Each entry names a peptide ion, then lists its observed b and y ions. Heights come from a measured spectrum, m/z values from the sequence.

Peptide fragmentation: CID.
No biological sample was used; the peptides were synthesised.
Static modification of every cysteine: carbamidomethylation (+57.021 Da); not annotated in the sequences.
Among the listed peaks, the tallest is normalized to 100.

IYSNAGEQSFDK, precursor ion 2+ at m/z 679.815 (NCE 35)
262.140 [4] [y2]
277.155 [18] [b2]
364.187 [5] [b3]
409.208 [6] [y3]
478.230 [3] [b4]
496.240 [16] [y4]
541.741 [11] [y10(2+)]
549.267 [14] [b5]
606.288 [3] [b6]
623.273 [18] [y11(2+)]
624.299 [14] [y5]
735.331 [3] [b7]
753.341 [8] [y6]
810.363 [69] [y7]
863.389 [5] [b8]
881.400 [20] [y8]
950.421 [2] [b9]
995.443 [18] [y9]
1082.475 [100] [y10]
1097.490 [3] [b10]
1212.517 [5] [b11]
1245.538 [5] [y11]

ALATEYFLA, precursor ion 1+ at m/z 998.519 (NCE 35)
486.256 [2] [b5]
513.271 [2] [y4]
642.313 [2] [y5]
649.319 [12] [b6]
743.361 [3] [y6]
796.388 [59] [b7]
814.398 [3] [y7]
909.472 [100] [b8]

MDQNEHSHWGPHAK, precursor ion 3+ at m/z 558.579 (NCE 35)
218.150 [2] [y2]
247.075 [6] [b2]
348.185 [2] [y6(2+)]
375.133 [3] [b3]
416.714 [3] [y7(2+)]
452.262 [3] [y4]
460.230 [10] [y8(2+)]
489.176 [10] [b4]
490.188 [16] [b8(2+)]
509.283 [16] [y5]
528.760 [16] [y9(2+)]
583.228 [6] [b9(2+)]
593.281 [5] [y10(2+)]
611.738 [3] [b10(2+)]
618.219 [3] [b5]
650.302 [22] [y11(2+)]
695.362 [16] [y6]
714.332 [38] [y12(2+)]
728.794 [16] [b12(2+)]
755.278 [10] [b6]
764.313 [14] [b13(2+)]
771.845 [100] [y13(2+)]
832.421 [2] [y7]
919.453 [2] [y8]
979.369 [3] [b8]